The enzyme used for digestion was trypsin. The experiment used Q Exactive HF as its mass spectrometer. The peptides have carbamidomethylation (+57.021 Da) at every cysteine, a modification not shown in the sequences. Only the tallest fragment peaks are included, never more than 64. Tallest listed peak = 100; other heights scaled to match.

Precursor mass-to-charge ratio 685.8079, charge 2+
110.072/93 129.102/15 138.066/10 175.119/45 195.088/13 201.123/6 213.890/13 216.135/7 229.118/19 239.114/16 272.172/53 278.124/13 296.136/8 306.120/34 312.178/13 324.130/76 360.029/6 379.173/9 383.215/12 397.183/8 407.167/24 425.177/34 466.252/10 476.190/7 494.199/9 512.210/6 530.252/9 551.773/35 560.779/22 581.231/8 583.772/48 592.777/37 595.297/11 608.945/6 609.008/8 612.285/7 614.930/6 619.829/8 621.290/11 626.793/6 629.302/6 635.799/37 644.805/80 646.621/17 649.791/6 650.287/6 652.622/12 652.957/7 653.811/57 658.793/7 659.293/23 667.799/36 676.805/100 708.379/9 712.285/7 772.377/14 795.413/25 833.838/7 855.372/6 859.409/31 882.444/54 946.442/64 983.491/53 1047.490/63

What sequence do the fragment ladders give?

Precursor record: m/z 685.8079 | charge 2+ | neutral mass 1369.601 Da.

y ladder, read from the C-terminal end, beginning with water plus a proton (19.018):
y1 175.119: +156.101 = R
y2 312.178: +137.059 = H
y3 383.215: +71.037 = A
y4 530.252: +147.037 = M(+15.99)
y5 659.293: +129.041 = E
y6 772.377: +113.084 = L/I
y7 859.409: +87.032 = S
y8 946.442: +87.033 = S
y9 1047.490: +101.048 = T
MH+ exceeds the last y ion by 323.12, corresponding to possibly H + W (order not shown)

Here is the b series, read from the N-terminus and starting from a proton (1.007):
b 324.130: +323.123 = possibly H + W (order not shown)
b 425.177: +101.047 = T
b 512.210: +87.033 = S

These singly charged ions give only part of the sequence: {323.123}TSSLEM[Oxidation]AHR. Mass does not tell L from I, so L stands for either.

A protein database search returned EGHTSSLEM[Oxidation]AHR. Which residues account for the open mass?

323.123: EGH, 323.123 by calculation
Calculated mass 1369.604 Da; observed 1369.601 Da.

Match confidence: 0.99
Fragment ions: 110.072 [Imm-H] | 175.119 [y1+] | 195.088 [internal-GH] | 201.123 [internal-SL] | 239.114 [internal-HT] | 296.136 [a3+] | 306.120 [b3-H2O+] | 312.178 [y2+] | 324.130 [b3+] | 383.215 [y3+] | 397.183 [a4+] | 407.167 [b4-H2O+] | 425.177 [b4+] | 466.252 [y4-CH4SO+] | 494.199 [b5-H2O+] | 512.210 [b5+] | 530.252 [y4+] | 560.779 [y10-CH4SO++] | 581.231 [b6-H2O+] | 583.772 [y10-H2O++] | 592.777 [y10++] | 595.297 [y5-CH4SO+] | 612.285 [y11-H2O++] | 621.290 [y11++] | 653.811 [prec-CH4SO++] | 659.293 [y5+] | 676.805 [prec-H2O++] | 708.379 [y6-CH4SO+] | 772.377 [y6+] | 795.413 [y7-CH4SO+] | 859.409 [y7+] | 882.444 [y8-CH4SO+] | 946.442 [y8+] | 983.491 [y9-CH4SO+] | 1047.490 [y9+]